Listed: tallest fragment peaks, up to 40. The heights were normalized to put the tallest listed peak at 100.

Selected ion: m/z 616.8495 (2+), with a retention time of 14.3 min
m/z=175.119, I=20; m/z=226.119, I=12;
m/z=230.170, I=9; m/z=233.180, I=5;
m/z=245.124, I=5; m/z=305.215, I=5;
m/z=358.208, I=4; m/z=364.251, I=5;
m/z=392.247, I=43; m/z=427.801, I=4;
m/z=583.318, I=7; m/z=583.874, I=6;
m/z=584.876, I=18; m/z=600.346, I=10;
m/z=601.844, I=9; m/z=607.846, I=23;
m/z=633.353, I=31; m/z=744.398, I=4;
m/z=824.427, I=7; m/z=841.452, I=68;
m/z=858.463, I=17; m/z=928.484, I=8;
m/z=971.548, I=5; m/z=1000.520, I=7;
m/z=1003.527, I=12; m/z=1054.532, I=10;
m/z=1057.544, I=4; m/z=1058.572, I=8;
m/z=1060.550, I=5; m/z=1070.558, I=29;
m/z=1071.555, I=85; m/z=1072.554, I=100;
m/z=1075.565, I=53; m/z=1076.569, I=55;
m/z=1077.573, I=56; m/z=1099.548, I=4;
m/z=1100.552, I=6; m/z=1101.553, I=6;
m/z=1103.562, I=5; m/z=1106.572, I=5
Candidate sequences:
1) (+304.21)-SPGSPQLSR | 0.99
PTMs: a TMTpro tag on the N-terminus
Mass error: -0.1 ppm
Bond coverage: 6 of 8
Protein: Synapsin-3 (Syn3, Q8JZP2)
Organism: Mus musculus
Neutral mass: 1231.684 Da
Stretches of unproven order: G3-S4, P5-Q6
Explained peaks: 175.119 y1; 245.124 y2-NH3; 305.215 intact tag; 358.208 y3-NH3; 364.251 a1; 392.247 b1; 583.318 y5-NH3; 600.346 y5; 607.846 precursor-H2O^2; 633.353 b4; 744.398 y7; 824.427 y8-NH3; 841.452 y8; 858.463 b6; 971.548 b7; 1058.572 b8

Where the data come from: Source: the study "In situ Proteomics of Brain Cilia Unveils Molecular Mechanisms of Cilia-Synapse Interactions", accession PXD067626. Sample species: Mus musculus. Streptavidin bead enrichment of biotinylated proteins, on-bead trypsin digestion, TMTpro labelling, pooling, high-pH reversed-phase fractionation (6 or 12 fractions); nanoLC on Accucore C18 with FAIMS on Orbitrap Exploris 480 or Ascend, HCD MS2. Recorded for this sample: extract: streptavidin-enriched biotinylated proteins; fraction: fraction 8. Protease used: trypsin. Method used for fragmentation: HCD.